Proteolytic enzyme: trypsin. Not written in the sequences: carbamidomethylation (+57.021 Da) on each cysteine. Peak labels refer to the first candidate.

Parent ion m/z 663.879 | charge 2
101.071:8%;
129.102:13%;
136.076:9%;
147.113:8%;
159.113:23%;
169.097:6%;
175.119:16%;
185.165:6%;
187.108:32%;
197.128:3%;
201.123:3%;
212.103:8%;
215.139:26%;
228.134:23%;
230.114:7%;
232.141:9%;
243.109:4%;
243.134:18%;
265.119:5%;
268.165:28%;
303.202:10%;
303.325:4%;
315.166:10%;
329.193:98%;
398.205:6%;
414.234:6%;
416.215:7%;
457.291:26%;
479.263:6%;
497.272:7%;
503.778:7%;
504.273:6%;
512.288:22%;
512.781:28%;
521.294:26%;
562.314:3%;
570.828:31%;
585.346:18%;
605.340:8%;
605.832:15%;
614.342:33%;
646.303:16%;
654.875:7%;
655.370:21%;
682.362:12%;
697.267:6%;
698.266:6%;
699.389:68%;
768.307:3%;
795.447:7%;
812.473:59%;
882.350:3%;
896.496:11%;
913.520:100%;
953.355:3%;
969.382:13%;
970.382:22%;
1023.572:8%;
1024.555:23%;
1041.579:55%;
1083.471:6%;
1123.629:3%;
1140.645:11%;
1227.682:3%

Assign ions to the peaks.
101.071,imm. Q
159.113,a2
169.097,b2-H2O
175.119,y1
187.108,b2
197.128,internal-TL-H2O
212.103,internal-QT-H2O
215.139,internal-TL
228.134,internal-VQ
230.114,internal-QT
232.141,y2
243.109,internal-NQ
268.165,b3-H2O
315.166,internal-SVQ
329.193,y3
414.234,b4
416.215,internal-SVQT
457.291,y4
497.272,b5-H2O
512.288,y9-H2O^2
512.781,y9-NH3^2
521.294,y9^2
562.314,y10-NH3^2
570.828,y10^2
585.346,y5
605.340,y11-H2O^2
605.832,y11-NH3^2
614.342,y11^2
654.875,parent-H2O^2
655.370,parent-NH3^2
682.362,y6-NH3
699.389,y6
795.447,y7-NH3
812.473,y7
896.496,y8-NH3
913.520,y8
1023.572,y9-H2O
1024.555,y9-NH3
1041.579,y9
1123.629,y10-NH3
1140.645,y10
1227.682,y11

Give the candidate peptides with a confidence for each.
1. VSVQTLNQKPGR	99%

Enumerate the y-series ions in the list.
y1, y2, y3, y4, y5, y6, y7, y8, y9, y10 and y11.